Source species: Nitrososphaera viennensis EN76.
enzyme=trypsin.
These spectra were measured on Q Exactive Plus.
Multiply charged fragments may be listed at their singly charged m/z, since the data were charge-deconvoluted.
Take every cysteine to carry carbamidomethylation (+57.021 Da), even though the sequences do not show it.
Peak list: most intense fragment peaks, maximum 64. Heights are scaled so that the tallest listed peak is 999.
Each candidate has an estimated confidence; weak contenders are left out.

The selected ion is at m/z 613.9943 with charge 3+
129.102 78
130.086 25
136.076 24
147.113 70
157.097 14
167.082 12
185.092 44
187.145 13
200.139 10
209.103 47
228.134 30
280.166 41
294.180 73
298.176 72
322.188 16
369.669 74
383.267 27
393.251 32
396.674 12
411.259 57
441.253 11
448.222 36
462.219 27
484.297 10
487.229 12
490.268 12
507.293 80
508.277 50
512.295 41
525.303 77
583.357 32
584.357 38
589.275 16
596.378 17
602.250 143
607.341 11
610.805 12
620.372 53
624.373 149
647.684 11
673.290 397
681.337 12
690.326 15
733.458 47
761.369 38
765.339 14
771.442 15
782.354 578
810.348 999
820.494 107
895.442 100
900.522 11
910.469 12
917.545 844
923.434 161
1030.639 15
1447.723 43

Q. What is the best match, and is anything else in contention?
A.
1. TNRDDAHIPSLINVFK (prob. 0.99)

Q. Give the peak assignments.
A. 810.348: b7; 917.545: y8; 782.354: a7; 673.290: b6; 923.434: b8; 624.373: int. PSLINV; 602.250: b5; 820.494: y7; 895.442: a8; 507.293: y4; 129.102: y1-H2O; 525.303: int. PSLIN; 294.180: y2; 298.176: int. IPS; 147.113: y1; 411.259: int. IPSL; 620.372: y5; 733.458: y6; 209.103: int. AH; 185.092: int. PS; 1447.723: b13; 280.166: int. IPS-H2O; 393.251: y3; 228.134: int. IN; 462.219: b8²⁺; 130.086: y1-NH3; 322.188: int. AHI; 1030.639: y9; 157.097: int. PS-CO; 396.674: b7-H2O²⁺; 610.805: b11²⁺; 167.082: int. PS-H2O; 490.268: y4-NH3; 487.229: b4; 900.522: y8-NH3; 200.139: int. IN-CO

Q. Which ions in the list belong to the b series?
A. b4, b5, b6, b7, b8, b11 and b13.